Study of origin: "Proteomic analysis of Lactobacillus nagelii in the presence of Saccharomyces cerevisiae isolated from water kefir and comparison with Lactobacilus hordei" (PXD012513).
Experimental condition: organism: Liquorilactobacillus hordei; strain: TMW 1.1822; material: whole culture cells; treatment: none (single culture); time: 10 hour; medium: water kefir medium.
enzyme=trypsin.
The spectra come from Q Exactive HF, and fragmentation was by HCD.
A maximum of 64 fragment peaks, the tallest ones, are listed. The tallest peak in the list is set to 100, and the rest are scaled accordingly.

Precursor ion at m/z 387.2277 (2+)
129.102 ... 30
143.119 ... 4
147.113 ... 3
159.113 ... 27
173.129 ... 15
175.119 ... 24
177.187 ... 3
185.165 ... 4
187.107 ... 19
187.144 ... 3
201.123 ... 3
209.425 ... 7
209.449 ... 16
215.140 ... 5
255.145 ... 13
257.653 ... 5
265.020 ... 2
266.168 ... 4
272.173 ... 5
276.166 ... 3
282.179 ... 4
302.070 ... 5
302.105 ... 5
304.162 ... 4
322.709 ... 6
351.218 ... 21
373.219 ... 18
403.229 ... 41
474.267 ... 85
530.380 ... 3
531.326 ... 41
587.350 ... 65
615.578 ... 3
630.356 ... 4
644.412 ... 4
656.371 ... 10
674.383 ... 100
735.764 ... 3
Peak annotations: 159.113 -> a2, 173.129 -> internal SI-CO, 175.119 -> y1, 187.107 -> b2, 187.144 -> internal IT-CO, 201.123 -> internal SI, 215.140 -> internal IT, 255.145 -> y2-NH3, 272.173 -> y2, 282.179 -> b3-H2O, 373.219 -> y3, 474.267 -> y4, 587.350 -> y5, 656.371 -> y6-H2O, 674.383 -> y6
Assignment: VSITTPR
Est. probability: 99%
Elemental formula: C33H60N10O11 | Share of listed intensity explained: 64% | Stretches of unproven order: none